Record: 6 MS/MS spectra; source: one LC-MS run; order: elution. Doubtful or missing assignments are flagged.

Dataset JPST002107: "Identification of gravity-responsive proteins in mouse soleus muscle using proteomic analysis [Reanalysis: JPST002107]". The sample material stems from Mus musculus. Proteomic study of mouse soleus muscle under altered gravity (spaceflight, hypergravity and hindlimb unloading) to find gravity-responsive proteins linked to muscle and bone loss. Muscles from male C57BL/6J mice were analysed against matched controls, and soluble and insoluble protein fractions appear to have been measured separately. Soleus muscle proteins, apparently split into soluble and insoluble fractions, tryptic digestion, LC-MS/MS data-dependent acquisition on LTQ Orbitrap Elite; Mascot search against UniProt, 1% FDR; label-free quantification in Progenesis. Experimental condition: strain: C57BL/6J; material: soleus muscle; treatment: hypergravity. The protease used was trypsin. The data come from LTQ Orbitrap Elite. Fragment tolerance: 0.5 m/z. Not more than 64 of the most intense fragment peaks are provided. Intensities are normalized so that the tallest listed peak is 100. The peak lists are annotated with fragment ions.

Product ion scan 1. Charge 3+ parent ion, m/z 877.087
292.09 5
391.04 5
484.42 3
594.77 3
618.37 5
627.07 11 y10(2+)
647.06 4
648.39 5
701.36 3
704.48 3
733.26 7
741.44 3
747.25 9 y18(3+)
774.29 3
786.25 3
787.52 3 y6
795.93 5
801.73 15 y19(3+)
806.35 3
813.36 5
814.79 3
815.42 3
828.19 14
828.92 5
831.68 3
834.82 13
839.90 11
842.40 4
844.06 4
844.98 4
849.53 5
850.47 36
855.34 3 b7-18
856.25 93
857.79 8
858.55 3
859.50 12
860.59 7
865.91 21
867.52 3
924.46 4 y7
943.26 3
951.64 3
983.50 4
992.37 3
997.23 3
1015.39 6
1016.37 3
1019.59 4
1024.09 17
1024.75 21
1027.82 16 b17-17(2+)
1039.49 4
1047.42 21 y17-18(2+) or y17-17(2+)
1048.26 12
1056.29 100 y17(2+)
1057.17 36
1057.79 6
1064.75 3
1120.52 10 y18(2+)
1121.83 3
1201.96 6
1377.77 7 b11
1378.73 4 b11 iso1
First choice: LNYKPQEEYPDLSKHNNH[Carbamidomethyl]M[Oxidation]AK 0.15; LNYKPQEEYPDLSK[Carbamidomethyl]HNNHM[Oxidation]AK 0.05; LNYKPQEEYPDLSKH[Carbamidomethyl]NNHM[Oxidation]AK 0.05

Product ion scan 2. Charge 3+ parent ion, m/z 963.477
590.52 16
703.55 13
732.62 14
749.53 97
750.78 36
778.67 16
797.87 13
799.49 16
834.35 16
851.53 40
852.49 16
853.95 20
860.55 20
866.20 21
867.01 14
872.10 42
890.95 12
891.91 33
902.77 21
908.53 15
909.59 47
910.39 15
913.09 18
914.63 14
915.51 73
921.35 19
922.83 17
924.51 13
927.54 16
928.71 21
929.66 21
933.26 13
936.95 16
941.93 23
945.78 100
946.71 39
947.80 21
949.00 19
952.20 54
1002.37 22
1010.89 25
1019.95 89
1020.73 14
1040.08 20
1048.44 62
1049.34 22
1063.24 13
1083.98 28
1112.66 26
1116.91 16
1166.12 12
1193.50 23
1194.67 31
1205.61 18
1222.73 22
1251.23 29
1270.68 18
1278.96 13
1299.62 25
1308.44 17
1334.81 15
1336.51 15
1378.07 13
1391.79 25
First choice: no reliable match

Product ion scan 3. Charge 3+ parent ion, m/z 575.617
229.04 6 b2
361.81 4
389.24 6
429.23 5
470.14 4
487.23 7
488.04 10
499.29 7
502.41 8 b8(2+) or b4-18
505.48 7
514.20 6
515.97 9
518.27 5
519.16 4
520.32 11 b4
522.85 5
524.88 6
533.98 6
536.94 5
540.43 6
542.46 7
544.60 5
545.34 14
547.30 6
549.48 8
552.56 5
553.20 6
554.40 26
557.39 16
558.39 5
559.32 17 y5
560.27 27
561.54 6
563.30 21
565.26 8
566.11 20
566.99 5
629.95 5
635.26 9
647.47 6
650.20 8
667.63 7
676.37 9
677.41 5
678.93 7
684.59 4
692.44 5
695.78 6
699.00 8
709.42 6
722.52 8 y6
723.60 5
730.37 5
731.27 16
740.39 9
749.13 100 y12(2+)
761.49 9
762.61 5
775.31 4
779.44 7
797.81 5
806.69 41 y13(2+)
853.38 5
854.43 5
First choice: LN[Deamidated]YKPQEEYPDLSK 0.85; LNYKPQ[Deamidated]EEYPDLSK 0.10

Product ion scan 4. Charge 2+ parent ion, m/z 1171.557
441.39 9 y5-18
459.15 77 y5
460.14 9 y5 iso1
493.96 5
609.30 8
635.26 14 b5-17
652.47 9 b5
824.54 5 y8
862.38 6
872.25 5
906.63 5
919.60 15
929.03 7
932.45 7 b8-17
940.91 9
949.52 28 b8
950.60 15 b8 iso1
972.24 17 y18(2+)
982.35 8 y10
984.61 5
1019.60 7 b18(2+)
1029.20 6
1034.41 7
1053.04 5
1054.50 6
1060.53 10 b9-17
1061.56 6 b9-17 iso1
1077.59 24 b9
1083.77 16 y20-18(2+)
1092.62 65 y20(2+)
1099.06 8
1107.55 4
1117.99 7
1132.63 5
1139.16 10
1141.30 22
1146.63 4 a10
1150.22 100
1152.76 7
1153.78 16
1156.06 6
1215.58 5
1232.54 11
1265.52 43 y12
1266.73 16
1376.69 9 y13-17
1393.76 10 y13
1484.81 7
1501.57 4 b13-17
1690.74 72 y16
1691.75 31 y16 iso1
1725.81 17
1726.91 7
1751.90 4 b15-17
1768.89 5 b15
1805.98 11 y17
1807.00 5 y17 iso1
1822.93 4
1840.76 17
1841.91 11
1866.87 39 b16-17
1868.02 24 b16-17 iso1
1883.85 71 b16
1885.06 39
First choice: [Carbamyl]-DIKHDPSLQPWSASYDPGSAK 0.65; DIK[Carbamyl]HDPSLQPWSASYDPGSAK 0.20

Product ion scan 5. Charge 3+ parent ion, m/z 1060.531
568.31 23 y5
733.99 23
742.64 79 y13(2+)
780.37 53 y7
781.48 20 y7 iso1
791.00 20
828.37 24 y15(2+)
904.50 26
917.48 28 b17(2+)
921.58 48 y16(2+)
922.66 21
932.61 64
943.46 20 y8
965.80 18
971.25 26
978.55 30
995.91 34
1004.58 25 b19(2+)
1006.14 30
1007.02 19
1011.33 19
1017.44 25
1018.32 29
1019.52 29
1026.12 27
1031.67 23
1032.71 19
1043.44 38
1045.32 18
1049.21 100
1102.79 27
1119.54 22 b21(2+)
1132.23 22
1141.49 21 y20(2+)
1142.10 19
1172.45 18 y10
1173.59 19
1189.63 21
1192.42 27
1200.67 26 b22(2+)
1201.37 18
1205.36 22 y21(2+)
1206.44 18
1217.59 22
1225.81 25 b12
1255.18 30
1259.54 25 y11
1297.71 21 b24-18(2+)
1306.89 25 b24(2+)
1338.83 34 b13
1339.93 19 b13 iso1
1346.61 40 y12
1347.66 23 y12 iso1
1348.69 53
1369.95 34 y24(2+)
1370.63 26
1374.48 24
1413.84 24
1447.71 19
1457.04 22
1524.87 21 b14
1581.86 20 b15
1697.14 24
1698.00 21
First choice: LGVTADDVKNVIIWGN[Deamidated]HSSTQYPDVNHAK 0.90

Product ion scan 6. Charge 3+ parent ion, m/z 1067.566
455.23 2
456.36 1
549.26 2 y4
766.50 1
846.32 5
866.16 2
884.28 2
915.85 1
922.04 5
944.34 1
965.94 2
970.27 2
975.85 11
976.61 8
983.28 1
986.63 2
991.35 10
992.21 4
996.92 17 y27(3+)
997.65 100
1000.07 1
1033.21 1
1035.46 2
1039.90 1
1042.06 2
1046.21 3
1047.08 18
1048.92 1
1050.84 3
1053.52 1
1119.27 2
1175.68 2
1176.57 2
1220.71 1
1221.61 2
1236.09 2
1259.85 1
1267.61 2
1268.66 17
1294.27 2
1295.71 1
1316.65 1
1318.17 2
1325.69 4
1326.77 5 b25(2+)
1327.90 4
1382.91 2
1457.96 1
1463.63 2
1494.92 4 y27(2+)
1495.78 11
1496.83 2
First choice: VIPELN[Deamidated]GKLTGM[Oxidation]AFRVPTPNVSVVDLTC[Carbamidomethyl]R 0.20; VIP[Oxidation]ELN[Deamidated]GKLTGMAFRVPTPNVSVVDLTC[Carbamidomethyl]R 0.10; VIPELN[Deamidated]GKLTGMAFRVP[Oxidation]TPNVSVVDLTC[Carbamidomethyl]R 0.05